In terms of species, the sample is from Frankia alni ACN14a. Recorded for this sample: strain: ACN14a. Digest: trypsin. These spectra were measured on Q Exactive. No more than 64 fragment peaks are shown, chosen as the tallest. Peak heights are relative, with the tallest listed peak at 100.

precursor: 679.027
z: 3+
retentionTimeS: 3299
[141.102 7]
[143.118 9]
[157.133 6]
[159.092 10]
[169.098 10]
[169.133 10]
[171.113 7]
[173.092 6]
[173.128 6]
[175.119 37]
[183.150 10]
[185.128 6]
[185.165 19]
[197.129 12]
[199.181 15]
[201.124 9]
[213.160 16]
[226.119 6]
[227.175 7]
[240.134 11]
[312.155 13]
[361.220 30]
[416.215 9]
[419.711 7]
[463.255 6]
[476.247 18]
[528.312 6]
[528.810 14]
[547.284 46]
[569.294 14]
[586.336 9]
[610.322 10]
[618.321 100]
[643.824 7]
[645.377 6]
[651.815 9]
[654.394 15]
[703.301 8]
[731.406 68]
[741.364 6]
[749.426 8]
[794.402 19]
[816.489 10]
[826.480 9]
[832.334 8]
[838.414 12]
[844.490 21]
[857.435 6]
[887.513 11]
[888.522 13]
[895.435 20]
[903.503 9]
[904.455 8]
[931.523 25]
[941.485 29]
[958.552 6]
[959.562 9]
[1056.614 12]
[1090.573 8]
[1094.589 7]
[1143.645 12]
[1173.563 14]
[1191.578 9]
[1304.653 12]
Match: KEPVDPAGFYSLIAADSVR
How sure: highly likely
PTMs: none | Monoisotopic mass: 2034.0422 Da | Bond coverage: 11 of 18 | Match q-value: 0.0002 | Observed mass: 2034.059 Da | Order not shown by the fragments: K1-D5, P6-G8, S17-V18
Labelled peaks:
ion	m/z
internal-IA-CO	157.133
b3-H2O++	169.098
internal-PV-CO	169.133
internal-SL-CO	173.128
y1	175.119
internal-IA	185.128
internal-PV	197.129
internal-SL	201.124
internal-PAG	226.119
b2-H2O	240.134
internal-PVD	312.155
y3	361.220
y4	476.247
y5	547.284
b5	569.294
y6	618.321
b12-H2O++	643.824
y7	731.406
b8	794.402
y8-H2O	826.480
y8	844.490
y9	931.523
y10	1094.589
b11-H2O	1173.563
b11	1191.578
b12	1304.653
Probable second peptide in the scan: LIDDSKVVAVVGPMFSGATK (3+), giving b2 227.175, y5 463.255, y6 610.322, y7 741.364, y8 838.414, y9 895.435